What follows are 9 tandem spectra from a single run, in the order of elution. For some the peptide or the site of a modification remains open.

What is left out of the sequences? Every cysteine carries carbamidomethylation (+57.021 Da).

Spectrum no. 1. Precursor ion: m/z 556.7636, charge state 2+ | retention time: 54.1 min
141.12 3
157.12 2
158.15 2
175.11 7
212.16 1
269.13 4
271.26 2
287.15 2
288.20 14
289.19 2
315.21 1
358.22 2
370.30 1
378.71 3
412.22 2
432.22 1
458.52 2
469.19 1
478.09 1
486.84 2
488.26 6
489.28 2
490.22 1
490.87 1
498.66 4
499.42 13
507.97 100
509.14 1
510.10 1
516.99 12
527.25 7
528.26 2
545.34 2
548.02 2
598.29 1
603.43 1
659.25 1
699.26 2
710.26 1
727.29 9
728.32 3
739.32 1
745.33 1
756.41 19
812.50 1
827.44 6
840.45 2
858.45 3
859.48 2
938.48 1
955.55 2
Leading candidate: RS[Phospho]VSDAELR
Est. probability: 50%
Other possibilities: RSVS[Phospho]DAELR (confidence 50%)
Neutral mass: 1111.513 Da
Ions assigned (best match): 507.97 (precursor-H3PO4^2+); 288.20 (y2); 727.29 (b7-H3PO4); 175.11 (y1); 527.25 (b5-H3PO4); 488.26 (y4); 728.32 (b7-H3PO4 isotope); 858.45 (y8-H3PO4); 158.15 (y1-NH3); 489.28 (y4 isotope); 840.45 (b8-H3PO4); 528.26 (b5-H3PO4 isotope); 412.22 (b4-H3PO4); 859.48 (y8-H3PO4 isotope); 598.29 (b6-H3PO4)

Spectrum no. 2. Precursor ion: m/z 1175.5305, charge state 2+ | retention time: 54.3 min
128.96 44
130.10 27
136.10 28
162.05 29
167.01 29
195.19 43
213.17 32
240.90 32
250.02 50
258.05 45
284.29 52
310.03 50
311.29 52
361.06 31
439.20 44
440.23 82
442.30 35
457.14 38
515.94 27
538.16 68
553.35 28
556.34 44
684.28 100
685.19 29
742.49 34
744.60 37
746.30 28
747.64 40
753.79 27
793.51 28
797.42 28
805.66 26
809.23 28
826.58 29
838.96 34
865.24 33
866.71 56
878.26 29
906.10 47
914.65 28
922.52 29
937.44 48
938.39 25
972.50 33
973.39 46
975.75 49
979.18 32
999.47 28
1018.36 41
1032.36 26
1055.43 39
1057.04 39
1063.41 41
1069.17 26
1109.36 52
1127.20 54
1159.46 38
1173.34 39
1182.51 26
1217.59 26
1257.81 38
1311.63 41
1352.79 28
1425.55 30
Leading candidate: QAQELEKNESS[Phospho]DNIGANTGHK
Est. probability: 60%
Other possibilities: QAQELEKNES[Phospho]SDNIGANTGHK (confidence 40%)
Neutral mass: 2349.046 Da
Ions assigned (best match): 684.28 (y7); 440.23 (b4-NH3); 284.29 (y2); 906.10 (b17-H3PO4^2+); 439.20 (b4-H2O); 556.34 (y5); 1311.63 (y13-H3PO4); 457.14 (b4); 442.30 (y4); 1425.55 (y14-H3PO4); 685.19 (y7 isotope); 826.58 (y15^2+); 553.35 (b5-NH3); 797.42 (y8); 1182.51 (y12-H3PO4)

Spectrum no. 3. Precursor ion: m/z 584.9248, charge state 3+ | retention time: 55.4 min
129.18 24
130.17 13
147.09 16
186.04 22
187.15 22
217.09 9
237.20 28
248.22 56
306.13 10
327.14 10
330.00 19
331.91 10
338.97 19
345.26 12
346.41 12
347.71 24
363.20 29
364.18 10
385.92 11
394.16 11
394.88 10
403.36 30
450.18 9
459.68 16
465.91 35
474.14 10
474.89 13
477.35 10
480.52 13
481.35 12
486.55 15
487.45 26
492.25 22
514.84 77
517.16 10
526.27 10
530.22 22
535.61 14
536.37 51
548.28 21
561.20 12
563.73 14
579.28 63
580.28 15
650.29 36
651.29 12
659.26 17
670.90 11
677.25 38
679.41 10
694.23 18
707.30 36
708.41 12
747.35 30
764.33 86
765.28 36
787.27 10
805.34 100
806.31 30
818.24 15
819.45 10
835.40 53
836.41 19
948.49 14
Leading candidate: VHS[Phospho]GSEQLANASEDTK
Est. probability: 90%
Other possibilities: VHSGS[Phospho]EQLANASEDTK (confidence 10%)
Chemical formula: C67H110N21O32P
Theoretical neutral mass: 1751.7363 Da
Neutral mass: 1751.753 Da
Order not shown by the fragments: V1-H2, S3-S5, E13-D14
Ions assigned (best match): 805.34 (b7); 764.33 (y7); 579.28 (y5); 248.22 (y2); 835.40 (y8); 677.25 (b6); 765.28 (y7 isotope); 707.30 (b7-H3PO4); 650.29 (y6); 747.35 (y7-NH3); 403.36 (b7^2+); 806.31 (b7 isotope); 363.20 (y3 or b4-H3PO4); 237.20 (b2); 492.25 (y4); 530.22 (b5-H2O); 548.28 (b5); 836.41 (y8 isotope); 659.26 (b6-H2O); 459.68 (b8^2+); 147.09 (y1); 580.28 (y5 isotope); 948.49 (y9); 474.89 (y9^2+); 708.41 (b7-H3PO4 isotope); 651.29 (y6 isotope); 787.27 (b7-H2O); 306.13 (b3-H3PO4); 450.18 (b5-H3PO4)

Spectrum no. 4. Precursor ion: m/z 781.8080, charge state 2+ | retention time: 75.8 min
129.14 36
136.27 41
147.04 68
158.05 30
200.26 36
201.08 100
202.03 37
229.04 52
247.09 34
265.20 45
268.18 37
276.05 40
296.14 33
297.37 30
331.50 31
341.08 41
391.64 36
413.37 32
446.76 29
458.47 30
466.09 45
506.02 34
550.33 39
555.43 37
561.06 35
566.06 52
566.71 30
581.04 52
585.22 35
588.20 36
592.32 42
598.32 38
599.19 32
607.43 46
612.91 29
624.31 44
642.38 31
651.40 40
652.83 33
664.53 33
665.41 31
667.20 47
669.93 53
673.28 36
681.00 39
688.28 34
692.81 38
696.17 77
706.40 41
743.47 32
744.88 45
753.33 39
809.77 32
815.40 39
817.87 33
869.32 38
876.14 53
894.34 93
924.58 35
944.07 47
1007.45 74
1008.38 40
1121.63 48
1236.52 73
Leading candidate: VEDNLS[Phospho]EDDSTMK
Est. probability: 98%
Chemical formula: C58H96N15O31PS
Theoretical neutral mass: 1561.5855 Da
Neutral mass: 1561.601 Da
Order not shown by the fragments: V1-E2, D3-E7, S10-M12
Ions assigned: 201.08 (a2); 894.34 (y8-H3PO4); 696.17 (y6); 147.04 (y1); 229.04 (b2); 581.04 (y5); 466.09 (y4)

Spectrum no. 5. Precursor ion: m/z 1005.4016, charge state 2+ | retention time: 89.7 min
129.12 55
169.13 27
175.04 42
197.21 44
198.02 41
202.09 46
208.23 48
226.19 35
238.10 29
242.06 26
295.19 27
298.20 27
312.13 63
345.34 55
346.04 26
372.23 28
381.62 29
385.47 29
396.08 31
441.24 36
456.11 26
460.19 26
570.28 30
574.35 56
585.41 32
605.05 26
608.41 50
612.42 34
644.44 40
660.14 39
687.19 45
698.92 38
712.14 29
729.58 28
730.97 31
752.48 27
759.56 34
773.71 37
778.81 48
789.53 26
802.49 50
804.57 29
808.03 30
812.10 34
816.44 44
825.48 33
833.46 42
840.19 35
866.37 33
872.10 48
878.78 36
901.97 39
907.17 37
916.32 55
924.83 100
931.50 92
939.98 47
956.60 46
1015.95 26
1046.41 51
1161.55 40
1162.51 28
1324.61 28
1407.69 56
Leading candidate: S[Phospho]KNEM[Oxidation]YDDDELNDLGR
Est. probability: 99%
Chemical formula: C77H121N22O37PS
Theoretical neutral mass: 2008.7721 Da
Neutral mass: 2008.789 Da
Order not shown by the fragments: S1-M5, L14-G15
Ions assigned: 931.50 (y8); 312.13 (b3-H3PO4); 574.35 (y5); 345.34 (y3); 1046.41 (y9); 956.60 (precursor-H3PO4^2+); 687.19 (y6); 816.44 (y7); 175.04 (y1); 1161.55 (y10); 441.24 (b4-H3PO4); 866.37 (b7-H3PO4); 1162.51 (y10 isotope); 1324.61 (y11); 460.19 (y4)

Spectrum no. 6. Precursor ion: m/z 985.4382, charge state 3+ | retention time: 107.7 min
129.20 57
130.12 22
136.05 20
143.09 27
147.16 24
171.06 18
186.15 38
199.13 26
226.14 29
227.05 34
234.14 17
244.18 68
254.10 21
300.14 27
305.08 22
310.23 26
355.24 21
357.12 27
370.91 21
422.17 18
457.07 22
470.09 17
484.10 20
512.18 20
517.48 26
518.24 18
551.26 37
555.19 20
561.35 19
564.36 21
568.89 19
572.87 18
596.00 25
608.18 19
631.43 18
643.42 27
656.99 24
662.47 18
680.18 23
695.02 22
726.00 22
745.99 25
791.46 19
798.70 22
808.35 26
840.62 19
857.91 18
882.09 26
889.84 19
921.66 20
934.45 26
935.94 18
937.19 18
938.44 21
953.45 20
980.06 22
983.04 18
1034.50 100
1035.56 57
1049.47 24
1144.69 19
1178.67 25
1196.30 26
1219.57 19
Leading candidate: GQS[Phospho]ALNRDNSFAS[Phospho]INGQPEQELQYK
Est. probability: 50%
Other possibilities: GQS[Phospho]ALNRDNS[Phospho]FASINGQPEQELQYK (confidence 35%)
Neutral mass: 2953.293 Da
Ions assigned (best match): 1034.50 (y8); 1035.56 (y8 isotope); 129.20 (y1-H2O); 186.15 (b2); 551.26 (y4); 808.35 (y6); 310.23 (y2); 745.99 (b13-H2O^2+); 147.16 (y1); 355.24 (b7-H3PO4^2+); 938.44 (b9-H3PO4); 136.05 (imm(Y)); 1219.57 (y10); 791.46 (y6-NH3)

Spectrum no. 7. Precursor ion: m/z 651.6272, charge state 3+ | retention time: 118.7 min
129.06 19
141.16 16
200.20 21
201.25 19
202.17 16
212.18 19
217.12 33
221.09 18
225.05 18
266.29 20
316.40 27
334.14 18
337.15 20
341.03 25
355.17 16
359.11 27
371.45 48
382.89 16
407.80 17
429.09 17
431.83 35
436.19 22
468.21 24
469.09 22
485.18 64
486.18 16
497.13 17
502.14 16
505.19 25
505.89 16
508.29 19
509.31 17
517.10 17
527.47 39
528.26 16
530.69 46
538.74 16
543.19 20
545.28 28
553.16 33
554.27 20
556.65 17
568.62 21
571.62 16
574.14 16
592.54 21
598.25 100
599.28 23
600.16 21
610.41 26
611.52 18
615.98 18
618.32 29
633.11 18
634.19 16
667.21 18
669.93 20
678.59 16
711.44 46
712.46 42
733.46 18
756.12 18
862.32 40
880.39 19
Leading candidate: S[Phospho]QESEDEEDIIINPVR
Est. probability: 75%
Other possibilities: SQES[Phospho]EDEEDIIINPVR (confidence 15%)
Neutral mass: 1951.860 Da
Ions assigned (best match): 598.25 (y5); 485.18 (y4); 371.45 (y3); 711.44 (y6); 468.21 (y4-NH3); 543.19 (b5-H3PO4); 756.12 (b6); 486.18 (y4 isotope)

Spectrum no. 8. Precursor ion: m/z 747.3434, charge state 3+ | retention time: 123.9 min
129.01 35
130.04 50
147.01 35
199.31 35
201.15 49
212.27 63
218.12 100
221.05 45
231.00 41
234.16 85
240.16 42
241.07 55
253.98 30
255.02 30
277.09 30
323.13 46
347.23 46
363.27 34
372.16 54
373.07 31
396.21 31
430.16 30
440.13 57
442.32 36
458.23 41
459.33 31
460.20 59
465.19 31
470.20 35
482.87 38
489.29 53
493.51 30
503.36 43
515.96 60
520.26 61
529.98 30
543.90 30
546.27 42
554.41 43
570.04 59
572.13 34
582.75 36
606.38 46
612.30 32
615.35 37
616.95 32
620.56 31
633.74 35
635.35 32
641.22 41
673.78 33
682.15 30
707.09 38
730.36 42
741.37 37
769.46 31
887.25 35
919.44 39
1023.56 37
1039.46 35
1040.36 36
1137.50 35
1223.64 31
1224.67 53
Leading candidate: GCLTFEPNPSPNSS[Phospho]PDLLSK
Est. probability: 85%
Chemical formula: C93H147N24O36PS
Theoretical neutral mass: 2238.9868 Da
Neutral mass: 2239.008 Da
Order not shown by the fragments: G1-C2, L3-N8, N12-D16
Ions assigned: 218.12 (b2); 234.16 (y2); 460.20 (y4); 1224.67 (y11); 347.23 (y3); 919.44 (b8); 1040.36 (y9); 147.01 (y1); 1137.50 (y10)

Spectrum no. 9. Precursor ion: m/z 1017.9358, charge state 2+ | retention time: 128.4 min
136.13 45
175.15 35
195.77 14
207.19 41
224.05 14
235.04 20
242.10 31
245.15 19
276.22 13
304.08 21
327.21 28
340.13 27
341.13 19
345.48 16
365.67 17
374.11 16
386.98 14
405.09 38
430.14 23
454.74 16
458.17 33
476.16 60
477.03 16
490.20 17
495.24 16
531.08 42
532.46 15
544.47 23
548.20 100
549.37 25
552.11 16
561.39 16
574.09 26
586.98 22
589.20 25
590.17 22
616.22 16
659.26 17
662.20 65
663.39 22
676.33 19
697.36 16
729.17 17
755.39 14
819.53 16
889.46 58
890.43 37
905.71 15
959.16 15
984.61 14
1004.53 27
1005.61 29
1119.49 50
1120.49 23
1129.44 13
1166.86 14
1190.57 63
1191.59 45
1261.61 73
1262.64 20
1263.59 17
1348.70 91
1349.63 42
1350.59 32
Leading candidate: AYS[Phospho]GDISAADDNLNPFER
Est. probability: 98%
Chemical formula: C83H124N23O35P
Theoretical neutral mass: 2033.8368 Da
Neutral mass: 2033.857 Da
Order not shown by the fragments: A1-Y2, S3-D5, N12-L13, P15-E17
Ions assigned: 548.20 (y4); 1348.70 (y12); 1261.61 (y11); 662.20 (y5); 1190.57 (y10); 476.16 (b5-H3PO4); 889.46 (y7); 1119.49 (y9); 136.13 (imm(Y)); 1191.59 (y10 isotope); 1349.63 (y12 isotope); 207.19 (a2); 890.43 (y7 isotope); 175.15 (y1); 1004.53 (y8); 574.09 (b5); 589.20 (b6-H3PO4); 549.37 (y4 isotope); 1120.49 (y9 isotope); 663.39 (y5 isotope); 586.98 (y10-H2O^2+); 304.08 (y2 or b3-H3PO4); 1262.64 (y11 isotope); 235.04 (b2); 676.33 (b7-H3PO4); 659.26 (a6); 477.03 (b5-H3PO4 isotope); 374.11 (a3)

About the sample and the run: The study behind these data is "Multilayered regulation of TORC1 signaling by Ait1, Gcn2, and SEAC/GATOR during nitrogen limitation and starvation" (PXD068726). organism=Saccharomyces cerevisiae. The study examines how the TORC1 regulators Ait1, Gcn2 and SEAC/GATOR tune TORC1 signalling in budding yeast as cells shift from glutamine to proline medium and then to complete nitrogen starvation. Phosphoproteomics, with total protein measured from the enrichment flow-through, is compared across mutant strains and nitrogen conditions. Proteins reduced/alkylated (TCEP, iodoacetamide), digested with LysC then trypsin, C18 desalted, phosphopeptides enriched with Ti(IV)-IMAC (flow-through kept for total protein); label-free LC-MS/MS on Orbitrap Fusion Lumos. Enzymatic digestion was performed using trypsin. The mass spectrometer used for acquisition was Orbitrap Fusion Lumos. Fragments were measured at unit resolution, so match them within 0.5 m/z.